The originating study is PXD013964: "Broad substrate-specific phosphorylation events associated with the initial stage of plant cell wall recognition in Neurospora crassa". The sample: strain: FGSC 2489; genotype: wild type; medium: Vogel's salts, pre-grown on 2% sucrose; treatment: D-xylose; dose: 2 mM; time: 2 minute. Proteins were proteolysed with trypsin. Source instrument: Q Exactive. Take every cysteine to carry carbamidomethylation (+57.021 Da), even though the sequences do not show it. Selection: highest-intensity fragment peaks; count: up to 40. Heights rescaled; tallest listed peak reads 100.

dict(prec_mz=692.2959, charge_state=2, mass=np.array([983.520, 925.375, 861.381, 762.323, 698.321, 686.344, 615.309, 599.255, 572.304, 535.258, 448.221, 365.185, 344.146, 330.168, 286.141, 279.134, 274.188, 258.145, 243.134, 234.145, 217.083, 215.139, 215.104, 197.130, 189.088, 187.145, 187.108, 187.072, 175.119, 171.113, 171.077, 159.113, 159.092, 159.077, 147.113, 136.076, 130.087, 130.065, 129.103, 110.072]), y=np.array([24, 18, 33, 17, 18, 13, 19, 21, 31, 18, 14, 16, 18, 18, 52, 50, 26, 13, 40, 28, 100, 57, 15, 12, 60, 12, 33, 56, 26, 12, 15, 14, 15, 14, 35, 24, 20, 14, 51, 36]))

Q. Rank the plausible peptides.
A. SELEYYSM(ox)MSK
Match probability: 0.95

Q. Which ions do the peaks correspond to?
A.
y1: 147.113
y2: 234.145
y3: 365.185
y5: 599.255
y6: 762.323
y7: 925.375
b2: 217.083
b3: 330.168
y1-H2O: 129.103
y1-NH3: 130.087
y4-CH4SO: 448.221
y5-CH4SO: 535.258
y6-CH4SO: 698.321
y7-CH4SO: 861.381
a2: 189.088
imm(Y): 136.076

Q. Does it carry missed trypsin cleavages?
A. Zero missed sites.

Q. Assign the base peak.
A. m/z 217.083 corresponds to b2, i.e. the first 2 residues (SE), charge 1+.